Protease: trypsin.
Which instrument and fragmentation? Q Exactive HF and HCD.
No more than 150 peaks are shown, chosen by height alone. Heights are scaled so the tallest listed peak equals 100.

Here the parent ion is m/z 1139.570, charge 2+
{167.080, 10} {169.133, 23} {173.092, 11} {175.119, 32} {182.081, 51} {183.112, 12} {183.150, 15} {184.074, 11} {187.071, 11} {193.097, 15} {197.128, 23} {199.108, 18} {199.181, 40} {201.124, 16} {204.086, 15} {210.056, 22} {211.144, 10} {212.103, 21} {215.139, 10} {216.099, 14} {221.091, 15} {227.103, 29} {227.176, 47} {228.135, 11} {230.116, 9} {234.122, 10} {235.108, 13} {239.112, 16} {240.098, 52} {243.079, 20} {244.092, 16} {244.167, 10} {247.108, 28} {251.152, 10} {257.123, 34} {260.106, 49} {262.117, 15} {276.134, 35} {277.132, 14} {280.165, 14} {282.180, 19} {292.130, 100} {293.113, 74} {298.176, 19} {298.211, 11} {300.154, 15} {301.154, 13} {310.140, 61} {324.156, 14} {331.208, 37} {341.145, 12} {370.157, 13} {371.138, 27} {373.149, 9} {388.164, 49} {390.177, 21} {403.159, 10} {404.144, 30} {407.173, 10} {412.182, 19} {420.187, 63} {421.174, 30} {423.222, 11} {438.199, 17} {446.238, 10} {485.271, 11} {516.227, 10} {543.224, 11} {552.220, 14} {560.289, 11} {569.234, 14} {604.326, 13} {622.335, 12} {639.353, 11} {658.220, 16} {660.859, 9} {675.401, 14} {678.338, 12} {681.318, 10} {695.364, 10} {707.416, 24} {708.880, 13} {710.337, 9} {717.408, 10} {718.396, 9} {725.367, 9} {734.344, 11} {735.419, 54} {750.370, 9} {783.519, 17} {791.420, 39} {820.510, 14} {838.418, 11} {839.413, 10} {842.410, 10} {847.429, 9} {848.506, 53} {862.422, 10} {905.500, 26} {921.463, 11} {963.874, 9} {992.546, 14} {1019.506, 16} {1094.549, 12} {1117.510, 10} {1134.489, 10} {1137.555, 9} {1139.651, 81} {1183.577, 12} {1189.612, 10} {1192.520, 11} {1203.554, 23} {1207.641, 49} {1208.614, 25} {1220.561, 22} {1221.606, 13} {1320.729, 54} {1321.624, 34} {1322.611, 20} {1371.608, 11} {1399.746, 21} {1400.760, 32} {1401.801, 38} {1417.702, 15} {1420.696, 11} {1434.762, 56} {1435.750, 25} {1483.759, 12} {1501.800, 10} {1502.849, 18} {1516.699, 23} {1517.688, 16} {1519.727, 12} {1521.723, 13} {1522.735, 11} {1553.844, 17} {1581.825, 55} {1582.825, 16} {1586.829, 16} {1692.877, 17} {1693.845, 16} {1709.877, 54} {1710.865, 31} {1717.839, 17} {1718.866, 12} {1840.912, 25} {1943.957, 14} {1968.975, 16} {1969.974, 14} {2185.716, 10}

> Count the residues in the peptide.
It has 20 residues.

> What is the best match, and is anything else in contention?
LLATQAHLGSTNLNFQMQQY, confident, 99%

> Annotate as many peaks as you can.
y1+ 182.081 | y2+ 310.140 | y3+ 438.199 | y4+ 569.234 | b2+ 227.176 | b3+ 298.211 | b7+ 735.419 | b8+ 848.506 | b10+ 992.546 | b12+ 1207.641 | b12++ 604.326 | b13+ 1320.729 | b13++ 660.859 | b14+ 1434.762 | b15+ 1581.825 | b15++ 791.420 | b16+ 1709.877 | b17+ 1840.912 | b18+ 1968.975 | y2-H2O+ 292.130 | y2-NH3+ 293.113 | y3-H2O+ 420.187 | y3-NH3+ 421.174 | y4-NH3+ 552.220 | b7-H2O+ 717.408 | b7-NH3+ 718.396 | b12-H2O+ 1189.612 | b14-H2O++ 708.880 | b16-NH3+ 1692.877 | a2+ 199.181 | a7+ 707.416 | a15+ 1553.844 | int. QMQ 388.164 | int. NFQ 390.177 | int. FQM 407.173 | b15+ isotope 1582.825 | b18+ isotope 1969.974

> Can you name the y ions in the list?
y1, y2, y3 and y4.

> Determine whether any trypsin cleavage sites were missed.
None present.